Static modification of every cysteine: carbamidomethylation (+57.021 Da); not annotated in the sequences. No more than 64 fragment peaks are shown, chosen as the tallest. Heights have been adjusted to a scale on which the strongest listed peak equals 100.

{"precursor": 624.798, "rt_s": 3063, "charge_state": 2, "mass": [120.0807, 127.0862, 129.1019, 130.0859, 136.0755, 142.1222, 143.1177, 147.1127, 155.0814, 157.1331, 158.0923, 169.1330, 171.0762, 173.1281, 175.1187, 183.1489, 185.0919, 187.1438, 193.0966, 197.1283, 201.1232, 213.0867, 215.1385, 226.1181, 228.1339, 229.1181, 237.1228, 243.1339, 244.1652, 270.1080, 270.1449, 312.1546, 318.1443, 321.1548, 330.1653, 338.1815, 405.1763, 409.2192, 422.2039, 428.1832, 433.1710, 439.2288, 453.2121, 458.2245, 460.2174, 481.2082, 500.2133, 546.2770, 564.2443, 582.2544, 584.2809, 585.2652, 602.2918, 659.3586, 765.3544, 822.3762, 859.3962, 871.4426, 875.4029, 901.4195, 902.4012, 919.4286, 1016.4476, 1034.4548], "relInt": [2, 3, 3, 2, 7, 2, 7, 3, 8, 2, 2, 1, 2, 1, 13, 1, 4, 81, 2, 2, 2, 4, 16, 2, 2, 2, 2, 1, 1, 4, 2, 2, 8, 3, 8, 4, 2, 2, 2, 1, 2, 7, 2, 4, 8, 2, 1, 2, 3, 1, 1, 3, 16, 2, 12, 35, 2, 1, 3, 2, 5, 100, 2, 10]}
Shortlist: {"TLDPGYYTYR": "confident, 99%"}
Modified residues: none | Formula: C58H81N13O18 | Calculated monoisotopic mass: 1247.5823 Da | Protein: Receptor for retinol uptake STRA6 (STRA6, Q9BX79) | Protein's organism: Homo sapiens | Stretches of unproven order: T1-L2
Annotated peaks:
* 175.1187 = y(1)
* 338.1815 = y(2)
* 439.2288 = y(3)
* 602.2918 = y(4)
* 765.3544 = y(5)
* 822.3762 = y(6)
* 919.4286 = y(7)
* 460.2174 = y(7)^2
* 1034.4548 = y(8)
* 215.1385 = b(2)
* 330.1653 = b(3)
* 158.0923 = y(1)-NH3
* 321.1548 = y(2)-NH3
* 422.2039 = y(3)-NH3
* 584.2809 = y(4)-H2O
* 585.2652 = y(4)-NH3
* 901.4195 = y(7)-H2O
* 902.4012 = y(7)-NH3
* 1016.4476 = y(8)-H2O
* 197.1283 = b(2)-H2O
* 312.1546 = b(3)-H2O
* 187.1438 = a(2)
* 127.0862 = internal-PG-CO
* 155.0814 = internal-PG
* 185.0919 = internal-DP-CO
* 201.1232 = internal-LD-CO
* 213.0867 = internal-DP
* 229.1181 = internal-LD
* 270.1080 = internal-DPG
* 318.1443 = internal-PGY
* 428.1832 = internal-YYT
* 433.1710 = internal-DPGY
* 481.2082 = internal-PGYY
* 582.2544 = internal-PGYYT
* 136.0755 = immonium Y

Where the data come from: Species of origin: Homo sapiens. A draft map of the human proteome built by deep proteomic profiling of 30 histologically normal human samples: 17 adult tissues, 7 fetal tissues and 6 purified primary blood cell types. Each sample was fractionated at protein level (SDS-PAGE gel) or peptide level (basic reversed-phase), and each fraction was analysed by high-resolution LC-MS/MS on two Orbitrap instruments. Conditions of this sample: clinical group: histologically normal; time: fetal; material: placenta; extract: basic reversed-phase peptide fractionation; method: basic reversed-phase fractionation, LTQ Orbitrap Elite; fraction: 03. Which fragmentation method? HCD.